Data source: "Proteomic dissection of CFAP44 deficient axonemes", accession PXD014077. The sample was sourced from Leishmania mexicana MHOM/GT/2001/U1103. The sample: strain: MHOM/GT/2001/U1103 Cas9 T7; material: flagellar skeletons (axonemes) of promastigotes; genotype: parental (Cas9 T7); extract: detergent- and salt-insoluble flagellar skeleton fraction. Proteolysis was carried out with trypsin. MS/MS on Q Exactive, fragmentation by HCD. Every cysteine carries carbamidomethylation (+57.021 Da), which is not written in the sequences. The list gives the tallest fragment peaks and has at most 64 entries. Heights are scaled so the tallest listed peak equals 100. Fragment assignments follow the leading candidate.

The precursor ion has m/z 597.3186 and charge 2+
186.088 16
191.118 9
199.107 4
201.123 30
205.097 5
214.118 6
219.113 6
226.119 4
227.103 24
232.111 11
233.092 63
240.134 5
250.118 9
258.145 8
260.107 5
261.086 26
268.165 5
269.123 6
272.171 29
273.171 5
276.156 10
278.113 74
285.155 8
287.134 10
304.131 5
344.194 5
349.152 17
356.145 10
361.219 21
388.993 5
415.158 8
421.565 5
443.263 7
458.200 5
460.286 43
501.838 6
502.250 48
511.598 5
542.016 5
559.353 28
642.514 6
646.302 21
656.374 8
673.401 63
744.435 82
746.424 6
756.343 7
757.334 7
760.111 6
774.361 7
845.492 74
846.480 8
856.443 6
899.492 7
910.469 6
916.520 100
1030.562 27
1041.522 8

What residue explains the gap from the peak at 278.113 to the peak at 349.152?
Subtraction gives 71.039, which matches the residue mass of alanine (A) (71.037).

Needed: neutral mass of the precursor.
Neutral mass = 2 × (m/z − 1.00728) = 1192.623 Da.

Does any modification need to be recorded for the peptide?
No, nothing to report.

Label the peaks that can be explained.
- y9, 916.52
- y7, 744.44
- b2, 278.11
- y6, 673.40
- y4, 460.29
- y5, 559.35
- y10, 1030.56
- b2-NH3, 261.09
- y3, 361.22
- b3, 349.15
- int(NA), 186.09
- int(NAT), 287.13
- a2, 250.12
- y6-NH3, 656.37
- int(ANV), 285.16
- y4-NH3, 443.26
- y9-NH3, 899.49
- int(NV), 214.12
- int(NAT-H2O), 269.12
- y3-NH3, 344.19

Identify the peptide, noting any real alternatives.
1. YNATANVVSVR 99%

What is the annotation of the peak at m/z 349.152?
The peak at m/z 349.152 is assigned to b3, which represents the first 3 residues (YNA), charge 1+.

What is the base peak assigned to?
Peak m/z 916.520 -> y9: the last 9 residues (ATANVVSVR), charge 1+.

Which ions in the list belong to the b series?
b2 and b3.

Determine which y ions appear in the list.
y3, y4, y5, y6, y7, y9 and y10.